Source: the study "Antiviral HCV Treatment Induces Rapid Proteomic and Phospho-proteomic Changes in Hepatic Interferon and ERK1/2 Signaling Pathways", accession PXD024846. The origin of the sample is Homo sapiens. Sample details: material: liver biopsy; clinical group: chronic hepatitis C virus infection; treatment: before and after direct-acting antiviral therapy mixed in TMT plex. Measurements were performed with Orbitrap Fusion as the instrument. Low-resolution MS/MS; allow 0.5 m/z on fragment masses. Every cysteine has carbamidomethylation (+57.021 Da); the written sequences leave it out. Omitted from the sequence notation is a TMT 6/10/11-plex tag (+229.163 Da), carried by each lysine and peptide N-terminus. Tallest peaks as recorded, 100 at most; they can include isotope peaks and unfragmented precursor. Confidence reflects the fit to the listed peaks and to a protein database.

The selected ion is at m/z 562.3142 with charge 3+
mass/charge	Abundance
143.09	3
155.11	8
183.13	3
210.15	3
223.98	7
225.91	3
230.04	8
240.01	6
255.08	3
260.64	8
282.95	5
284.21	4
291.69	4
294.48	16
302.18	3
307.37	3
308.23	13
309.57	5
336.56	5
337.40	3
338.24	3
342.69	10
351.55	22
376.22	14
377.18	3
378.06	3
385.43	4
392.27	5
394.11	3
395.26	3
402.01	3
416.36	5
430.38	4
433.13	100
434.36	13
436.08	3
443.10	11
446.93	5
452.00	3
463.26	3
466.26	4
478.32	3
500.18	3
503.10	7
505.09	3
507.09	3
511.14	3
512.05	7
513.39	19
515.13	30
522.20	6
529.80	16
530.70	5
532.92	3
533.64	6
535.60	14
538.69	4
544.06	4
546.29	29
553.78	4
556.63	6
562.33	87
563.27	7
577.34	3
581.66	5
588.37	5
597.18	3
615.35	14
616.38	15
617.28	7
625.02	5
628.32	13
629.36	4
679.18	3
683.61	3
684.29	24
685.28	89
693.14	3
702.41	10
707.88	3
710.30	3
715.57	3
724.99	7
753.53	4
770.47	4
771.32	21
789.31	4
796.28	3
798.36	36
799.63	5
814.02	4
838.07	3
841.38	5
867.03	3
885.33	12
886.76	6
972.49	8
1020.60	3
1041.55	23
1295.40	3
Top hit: GEVLGLSSS(ph)LGK [fairly high] / GEVLGLSS(ph)SLGK [very low]
Too few site-determining ions to place the modification firmly.
Calculated mass: 1683.9214 Da
Error: -0.4 ppm
Intensity explained: 45%
From protein: BLOC-3 complex member HPS4 (HPS4, Q9NQG7)
Location: 347-358
Protein's organism: Homo sapiens
Precursor neutral mass: 1683.921 Da
Residues the ladder does not order: G1-V3
Interpreted peaks, taking the likeliest candidate:
- 308.23: y4-H3PO4++
- 351.55: y5-H3PO4++
- 376.22: y1+
- 377.18: y1+ M+1
- 395.26: y6-H3PO4++
- 433.13: y2+
- 443.10: b7++
- 515.13: b3+
- 546.29: y3+
- 615.35: y4-H3PO4+
- 628.32: b4+
- 629.36: b4+ M+1
- 685.28: b5+
- 702.41: y5-H3PO4+
- 789.31: y6-H3PO4+
- 798.36: b6+
- 885.33: b7+
- 972.49: b8+
- 1041.55: b9-H3PO4+